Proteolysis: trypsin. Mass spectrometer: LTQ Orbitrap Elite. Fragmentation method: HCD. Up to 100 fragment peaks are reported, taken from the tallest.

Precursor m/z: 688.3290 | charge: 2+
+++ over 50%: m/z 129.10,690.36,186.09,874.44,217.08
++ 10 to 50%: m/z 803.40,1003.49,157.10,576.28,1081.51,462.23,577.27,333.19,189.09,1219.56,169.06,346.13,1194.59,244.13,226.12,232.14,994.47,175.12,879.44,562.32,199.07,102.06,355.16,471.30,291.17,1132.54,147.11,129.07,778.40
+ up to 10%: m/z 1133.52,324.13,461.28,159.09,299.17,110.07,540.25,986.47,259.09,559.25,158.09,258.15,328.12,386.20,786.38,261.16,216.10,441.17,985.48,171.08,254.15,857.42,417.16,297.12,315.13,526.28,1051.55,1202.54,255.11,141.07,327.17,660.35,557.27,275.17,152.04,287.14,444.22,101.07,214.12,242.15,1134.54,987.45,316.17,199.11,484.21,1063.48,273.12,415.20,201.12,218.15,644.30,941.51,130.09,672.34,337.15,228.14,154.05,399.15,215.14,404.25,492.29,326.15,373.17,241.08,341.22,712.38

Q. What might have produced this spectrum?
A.
- GVSEEANLNETGR (0.99)

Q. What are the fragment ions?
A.
| m/z | ion |
|---|---|
| 129.10 | a(2) |
| 186.09 | internal AN |
| 874.44 | y(8) |
| 217.08 | internal SE |
| 803.40 | y(7) |
| 1003.49 | y(9) |
| 157.10 | b(2) |
| 576.28 | y(5) |
| 462.23 | y(4) |
| 333.19 | y(3) |
| 189.09 | internal SE-CO |
| 1219.56 | y(11) |
| 346.13 | internal SEE |
| 244.13 | b(3) |
| 226.12 | b(3)-H2O |
| 232.14 | y(2) |
| 175.12 | y(1) |
| 199.07 | internal SE-H2O |
| 102.06 | imm E |
| 355.16 | b(4)-H2O |
| 1132.54 | y(10) |
| 299.17 | internal ANL |
| 986.47 | y(9)-NH3 |
| 259.09 | internal EE |
| 559.25 | y(5)-NH3 |
| 158.09 | y(1)-NH3 |
| 328.12 | internal SEE-H2O |
| 786.38 | y(7)-NH3 |
| 985.48 | y(9)-H2O |
| 857.42 | y(8)-NH3 |
| 417.16 | internal SEEA |
| 297.12 | internal EAN-H2O |
| 315.13 | internal EAN |
| 1202.54 | y(11)-NH3 |
| 444.22 | y(4)-H2O |
| 316.17 | y(3)-NH3 |
| 484.21 | b(5)-H2O |
| 228.14 | internal NL |
| 373.17 | b(4) |
| 241.08 | internal EE-H2O |

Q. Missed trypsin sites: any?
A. No.